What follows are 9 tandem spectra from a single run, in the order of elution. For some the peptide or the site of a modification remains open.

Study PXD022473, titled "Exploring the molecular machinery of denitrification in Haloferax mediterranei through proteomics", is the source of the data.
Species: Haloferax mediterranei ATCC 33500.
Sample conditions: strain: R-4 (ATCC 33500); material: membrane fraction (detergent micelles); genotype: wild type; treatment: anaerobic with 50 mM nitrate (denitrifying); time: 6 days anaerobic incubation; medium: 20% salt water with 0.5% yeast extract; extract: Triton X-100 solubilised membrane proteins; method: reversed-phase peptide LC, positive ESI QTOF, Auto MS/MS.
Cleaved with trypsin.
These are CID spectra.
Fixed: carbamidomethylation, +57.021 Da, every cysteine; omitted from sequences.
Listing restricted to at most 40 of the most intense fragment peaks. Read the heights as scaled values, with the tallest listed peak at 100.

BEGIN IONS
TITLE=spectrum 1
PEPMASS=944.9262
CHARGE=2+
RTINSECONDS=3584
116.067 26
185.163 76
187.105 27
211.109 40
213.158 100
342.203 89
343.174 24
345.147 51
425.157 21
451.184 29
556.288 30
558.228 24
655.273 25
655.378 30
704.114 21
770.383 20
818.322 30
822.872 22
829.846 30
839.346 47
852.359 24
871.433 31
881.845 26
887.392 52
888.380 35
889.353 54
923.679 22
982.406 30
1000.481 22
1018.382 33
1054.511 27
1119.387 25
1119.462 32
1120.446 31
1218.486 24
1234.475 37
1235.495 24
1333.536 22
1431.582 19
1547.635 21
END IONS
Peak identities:
mz,ion
185.16,a2
187.11,y2
213.16,b2
342.20,b3
556.29,b5
655.27,y6
655.38,b6
770.38,b7
818.32,y7
829.85,y15-18(2+)
871.43,b8
887.39,b16(2+)
888.38,y16(2+)
889.35,y8
1000.48,b9
1018.38,y9
1119.46,y10
1234.48,y11
1333.54,y12
1547.64,y14
Peptide call: LVEVDVDTEAYDESHAP [99%]
Precursor mass error: +0.2 ppm
Intensity explained: 59%
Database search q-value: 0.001

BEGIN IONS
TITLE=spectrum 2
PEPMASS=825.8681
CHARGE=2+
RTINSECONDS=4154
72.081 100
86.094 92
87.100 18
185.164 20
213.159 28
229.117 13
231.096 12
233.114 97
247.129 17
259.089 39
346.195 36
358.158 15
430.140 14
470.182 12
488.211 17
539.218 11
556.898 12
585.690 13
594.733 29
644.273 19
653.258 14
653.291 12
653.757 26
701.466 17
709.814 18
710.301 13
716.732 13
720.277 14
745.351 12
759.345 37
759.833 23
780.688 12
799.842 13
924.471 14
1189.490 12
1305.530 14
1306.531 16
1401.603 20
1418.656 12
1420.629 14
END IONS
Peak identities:
mz,ion
72.08,immonium V
86.09,immonium L/I
185.16,internal VI-28
213.16,internal VI
229.12,internal EV
231.10,a2
233.11,y2
259.09,b2
346.20,y3
358.16,b3
1305.53,b12
1306.53,b12 13C
1418.66,b13
Peptide call: EEVEADEGPVEVIVD plus a sodium ion in place of a proton (+21.982 Da), site not determined [40%]

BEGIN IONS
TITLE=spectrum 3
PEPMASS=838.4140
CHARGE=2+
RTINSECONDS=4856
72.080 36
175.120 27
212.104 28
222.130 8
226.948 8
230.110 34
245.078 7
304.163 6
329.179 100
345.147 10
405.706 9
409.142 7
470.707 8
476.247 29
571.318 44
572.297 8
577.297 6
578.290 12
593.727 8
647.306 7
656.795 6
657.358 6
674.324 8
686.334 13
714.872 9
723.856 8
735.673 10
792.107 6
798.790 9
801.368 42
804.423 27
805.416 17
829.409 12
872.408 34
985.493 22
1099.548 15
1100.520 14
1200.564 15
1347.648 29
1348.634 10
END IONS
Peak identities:
mz,ion
72.08,immonium V
175.12,y1
212.10,b2-18
230.11,b2
304.16,y2
329.18,b3
476.25,b4
571.32,y5
577.30,b5
674.32,y12(2+)
686.33,y6
714.87,y13-18(2+)
723.86,y13(2+)
801.37,y7
804.42,b7
829.41,precursor-18(2+)
872.41,y8
985.49,y9
1099.55,y10
1200.56,y11
1347.65,y12
Peptide call: [Carbamyl]-SVVFTNLADDPAVER [90%]
Precursor mass error: -4.7 ppm
Intensity explained: 76%
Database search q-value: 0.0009

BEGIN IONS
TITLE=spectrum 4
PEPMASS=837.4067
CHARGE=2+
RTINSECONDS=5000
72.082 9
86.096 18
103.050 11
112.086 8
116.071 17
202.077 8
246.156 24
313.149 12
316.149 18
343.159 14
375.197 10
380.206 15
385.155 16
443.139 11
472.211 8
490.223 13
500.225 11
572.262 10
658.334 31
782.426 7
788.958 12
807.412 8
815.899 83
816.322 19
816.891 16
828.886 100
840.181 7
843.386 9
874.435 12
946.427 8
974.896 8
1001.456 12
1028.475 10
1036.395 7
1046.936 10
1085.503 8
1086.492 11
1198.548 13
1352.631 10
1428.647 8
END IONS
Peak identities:
mz,ion
72.08,immonium V
86.10,immonium L/I
103.05,a1
112.09,immonium R-17
246.16,y2
343.16,internal LDN
375.20,y3
472.21,y4-18
490.22,y4
572.26,b5
658.33,y11(2+)
828.89,precursor-17(2+)
874.44,y7
1028.48,b9
1085.50,y9-17
1428.65,b12
Peptide call: [Carbamyl]-SLDNVVEDIRDEAR [85%]
Precursor mass error: -1.7 ppm
Intensity explained: 46%
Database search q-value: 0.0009

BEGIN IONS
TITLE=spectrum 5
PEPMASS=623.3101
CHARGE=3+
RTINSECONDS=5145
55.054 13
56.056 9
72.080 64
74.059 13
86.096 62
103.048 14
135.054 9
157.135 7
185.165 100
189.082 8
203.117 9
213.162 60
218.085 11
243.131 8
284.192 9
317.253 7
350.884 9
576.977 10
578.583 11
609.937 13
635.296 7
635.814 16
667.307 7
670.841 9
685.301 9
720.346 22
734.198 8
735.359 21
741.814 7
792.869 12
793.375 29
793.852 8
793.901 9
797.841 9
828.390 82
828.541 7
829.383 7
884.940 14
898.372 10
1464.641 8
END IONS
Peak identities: nothing assigned
Peptide call: no reliable match

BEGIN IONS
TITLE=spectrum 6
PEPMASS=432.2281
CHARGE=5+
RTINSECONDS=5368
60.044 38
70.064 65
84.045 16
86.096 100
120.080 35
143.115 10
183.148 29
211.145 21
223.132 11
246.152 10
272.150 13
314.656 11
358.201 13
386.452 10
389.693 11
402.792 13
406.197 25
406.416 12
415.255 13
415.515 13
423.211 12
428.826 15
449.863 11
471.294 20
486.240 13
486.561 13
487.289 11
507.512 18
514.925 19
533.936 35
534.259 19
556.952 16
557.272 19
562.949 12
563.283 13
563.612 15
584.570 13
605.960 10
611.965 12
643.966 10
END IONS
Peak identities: nothing assigned
Peptide call: no peptide assigned

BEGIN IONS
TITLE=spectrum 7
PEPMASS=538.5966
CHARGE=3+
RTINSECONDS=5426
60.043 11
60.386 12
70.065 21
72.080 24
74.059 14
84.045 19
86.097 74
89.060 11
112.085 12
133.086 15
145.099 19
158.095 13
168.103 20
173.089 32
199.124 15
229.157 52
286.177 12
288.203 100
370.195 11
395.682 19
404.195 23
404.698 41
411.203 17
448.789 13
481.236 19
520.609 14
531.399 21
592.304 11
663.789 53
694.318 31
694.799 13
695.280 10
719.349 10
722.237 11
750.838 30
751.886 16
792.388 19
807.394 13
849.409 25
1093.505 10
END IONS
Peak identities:
mz,ion
60.04,immonium S
70.07,immonium P
86.10,immonium L/I
158.10,y1-17
288.20,y2
694.32,y12(2+)
807.39,b7
Peptide call: LLSNLLDPGSYDLR + a calcium ion in place of two protons (+37.947 Da) (site open) [35%]

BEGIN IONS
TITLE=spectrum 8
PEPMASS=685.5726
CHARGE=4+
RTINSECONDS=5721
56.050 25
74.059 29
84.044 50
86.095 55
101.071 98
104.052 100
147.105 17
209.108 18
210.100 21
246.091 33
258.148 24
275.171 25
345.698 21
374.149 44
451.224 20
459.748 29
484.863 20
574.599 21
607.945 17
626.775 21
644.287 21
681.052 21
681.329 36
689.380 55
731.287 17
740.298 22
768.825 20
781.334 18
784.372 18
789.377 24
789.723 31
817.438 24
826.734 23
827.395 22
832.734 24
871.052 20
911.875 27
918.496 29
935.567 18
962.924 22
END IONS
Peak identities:
mz,ion
74.06,y1(2+)
84.04,immonium E-18
86.10,immonium L/I
101.07,immonium Q
104.05,immonium M
246.09,b2
258.15,y2-17
275.17,y2
374.15,b3
459.75,y8(2+)
681.33,precursor-17(4+)
689.38,y6
784.37,y14(2+)
817.44,y7
918.50,y8
Peptide call: MNQIEELDAQIAGLQETQDSLVQK + a calcium ion in place of two protons (+37.947 Da) (site open) [40%]

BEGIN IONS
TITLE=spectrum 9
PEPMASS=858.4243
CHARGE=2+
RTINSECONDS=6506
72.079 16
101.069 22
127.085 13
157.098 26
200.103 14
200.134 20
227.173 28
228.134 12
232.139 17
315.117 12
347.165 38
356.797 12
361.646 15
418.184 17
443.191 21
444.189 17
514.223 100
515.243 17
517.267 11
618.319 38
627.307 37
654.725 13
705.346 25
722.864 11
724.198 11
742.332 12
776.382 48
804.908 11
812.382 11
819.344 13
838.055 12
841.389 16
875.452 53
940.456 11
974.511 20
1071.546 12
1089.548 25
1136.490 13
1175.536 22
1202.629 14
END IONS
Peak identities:
mz,ion
72.08,immonium V
101.07,immonium Q
200.10,b2
228.13,internal VQ
232.14,y2
347.17,y3
443.19,b4
514.22,b5
517.27,y5
618.32,y6
627.31,b6
705.35,y7
742.33,b7
776.38,y8
841.39,b8
875.45,y9
940.46,b9
974.51,y10
1071.55,y11-18
1089.55,y11
1202.63,y12
Peptide call: [Carbamyl]-GVQDALDVVASTVADGR [90%]
Precursor mass error: -8.5 ppm
Intensity explained: 66%
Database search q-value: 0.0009